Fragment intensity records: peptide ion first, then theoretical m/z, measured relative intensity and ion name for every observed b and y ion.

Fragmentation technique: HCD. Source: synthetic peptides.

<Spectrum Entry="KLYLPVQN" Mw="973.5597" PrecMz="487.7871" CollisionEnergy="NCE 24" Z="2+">
<mz_values>133.061 242.186 261.119 308.197 357.731 360.188 405.250 421.760 457.241 518.334 570.325 615.386 714.455 733.388 842.513 846.472</mz_values>
<intensity_values>76.3 5.3 40.2 22.3 9.6 3.2 12.3 9.8 90.7 100.0 11.7 12.2 73.5 2.1 61.3 0.3</intensity_values>
<annotation>"y1" "b2" "y2" "b5++" "b6++" "y3" "b3" "b7++" "y4" "b4" "y5" "b5" "b6" "y6" "b7" "y7"</annotation>
</Spectrum>

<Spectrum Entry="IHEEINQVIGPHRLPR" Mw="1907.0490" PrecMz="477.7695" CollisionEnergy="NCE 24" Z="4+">
<mz_values>175.119 251.150 278.168 315.863 348.886 368.685 380.193 388.238 416.749 429.586 432.714 456.574 473.291 482.248 509.235 522.825 553.309 567.301 586.854 615.828 622.320 643.876 736.362 864.421 963.489</mz_values>
<intensity_values>1.0 1.9 0.7 3.2 1.1 4.6 1.4 2.4 21.0 1.0 9.8 0.6 100.0 2.4 7.3 28.1 4.8 0.5 11.1 1.1 7.1 2.3 5.3 10.1 1.3</intensity_values>
<annotation>"y1" "b2" "y7+++" "y8+++" "y9+++" "b6++" "b3" "y6++" "y7++" "y11+++" "b7++" "b12+++" "y8++" "b8++" "b4" "y9++" "y14+++" "b10++" "y10++" "b11++" "b5" "y11++" "b6" "b7" "b8"</annotation>
</Spectrum>

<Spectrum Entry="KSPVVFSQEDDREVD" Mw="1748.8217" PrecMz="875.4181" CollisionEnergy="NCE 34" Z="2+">
<mz_values>134.045 216.134 233.113 313.187 412.255 511.324 518.257 633.284 658.392 748.311 759.365 767.855 808.899 877.353 1005.412 1092.444 1239.512 1338.581 1437.649 1534.702</mz_values>
<intensity_values>1.5 14.5 1.4 3.5 8.1 7.2 46.0 53.5 4.3 18.5 3.9 9.2 2.1 16.6 18.5 81.6 100.0 52.4 10.8 9.0</intensity_values>
<annotation>"y1" "b2" "y2" "b3" "b4" "b5" "y4" "y5" "b6" "y6" "b13++" "y13++" "b14++" "y7" "y8" "y9" "y10" "y11" "y12" "y13"</annotation>
</Spectrum>

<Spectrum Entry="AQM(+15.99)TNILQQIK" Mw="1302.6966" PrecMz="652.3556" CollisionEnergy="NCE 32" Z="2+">
<mz_values>147.113 200.103 260.197 347.138 388.255 448.186 479.290 516.314 552.808 562.229 616.837 629.398 675.313 742.482 788.397 856.525 916.456 957.573 1044.514 1104.608</mz_values>
<intensity_values>35.1 100.0 24.7 24.0 34.5 3.5 0.7 46.8 4.4 5.6 3.5 96.6 13.4 35.6 4.2 47.1 1.5 63.7 1.4 50.2</intensity_values>
<annotation>"y1" "b2" "y2" "b3" "y3" "b4" "y8++" "y4" "y9++" "b5" "y10++" "y5" "b6" "y6" "b7" "y7" "b8" "y8" "b9" "y9"</annotation>
</Spectrum>

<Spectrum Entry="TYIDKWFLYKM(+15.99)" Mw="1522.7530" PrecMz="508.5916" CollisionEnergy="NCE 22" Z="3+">
<mz_values>166.053 229.109 265.118 285.651 294.148 311.166 359.186 378.202 404.205 452.225 457.212 477.740 493.229 516.273 534.282 570.296 573.786 615.813 621.324 630.328 679.861 711.860 717.364 807.404 903.443 954.472 1031.538 1067.556 1146.565</mz_values>
<intensity_values>2.3 0.3 17.2 1.1 1.8 0.1 0.8 1.0 0.6 0.4 6.0 1.1 0.4 3.5 0.5 6.3 12.9 0.1 2.7 100.0 0.7 10.4 3.3 1.5 1.9 1.4 0.3 0.2 0.3</intensity_values>
<annotation>"y1" "y3++" "b2" "y4++" "y2" "b5++" "y5++" "b3" "b6++" "y6++" "y3" "b7++" "b4" "y7++" "b8++" "y4" "y8++" "b9++" "b5" "y9++" "b10++" "y10++" "y5" "b6" "y6" "b7" "y7" "b8" "y8"</annotation>
</Spectrum>

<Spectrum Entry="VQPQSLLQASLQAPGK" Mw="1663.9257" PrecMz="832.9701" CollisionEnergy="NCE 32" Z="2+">
<mz_values>147.113 204.134 228.134 301.187 372.224 500.283 700.399 719.407 771.436 899.495 1012.579 1212.695 1437.806</mz_values>
<intensity_values>15.3 8.2 35.1 100.0 32.3 8.6 18.4 72.4 43.3 28.8 34.4 36.0 56.5</intensity_values>
<annotation>"y1" "y2" "b2" "y3" "y4" "y5" "y7" "y14++" "y8" "y9" "y10" "y12" "y14"</annotation>
</Spectrum>

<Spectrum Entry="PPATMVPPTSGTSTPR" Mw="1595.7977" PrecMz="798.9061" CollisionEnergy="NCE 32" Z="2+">
<mz_values>175.119 195.113 266.150 272.172 367.198 498.238 500.757 597.307 618.321 903.453 1000.506 1099.574 1230.615 1331.662 1402.699 1499.752</mz_values>
<intensity_values>1.3 2.0 7.5 1.1 9.1 18.4 8.7 28.7 1.3 7.2 100.0 13.1 5.8 5.1 4.9 4.1</intensity_values>
<annotation>"y1" "b2" "b3" "y2" "b4" "b5" "y10++" "b6" "y6" "y9" "y10" "y11" "y12" "y13" "y14" "y15"</annotation>
</Spectrum>

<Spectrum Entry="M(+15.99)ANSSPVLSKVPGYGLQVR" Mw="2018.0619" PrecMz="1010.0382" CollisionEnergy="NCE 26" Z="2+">
<mz_values>175.119 219.080 333.123 420.155 507.187 572.352 703.308 756.948 816.392 889.489 901.002 903.424 988.557 1031.519 1116.652 1130.587 1203.684 1316.769 1512.890</mz_values>
<intensity_values>3.1 3.1 2.7 2.7 4.3 4.5 4.9 18.3 5.0 100.0 5.2 5.3 25.9 8.2 3.5 42.5 22.4 12.5 12.9</intensity_values>
<annotation>"y1" "b2" "b3" "b4" "b5" "y5" "b7" "y14++" "b8" "y8" "y17++" "b9" "y9" "b10" "y10" "b11" "y11" "y12" "y14"</annotation>
</Spectrum>

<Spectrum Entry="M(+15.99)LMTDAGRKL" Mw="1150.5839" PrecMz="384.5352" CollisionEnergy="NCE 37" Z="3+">
<mz_values>132.102 260.197 261.127 272.682 330.195 380.719 473.319 544.357 659.383 760.431</mz_values>
<intensity_values>10.7 15.0 6.6 15.6 5.8 7.1 41.3 100.0 60.1 47.9</intensity_values>
<annotation>"y1" "y2" "b2" "y5++" "y6++" "y7++" "y4" "y5" "y6" "y7"</annotation>
</Spectrum>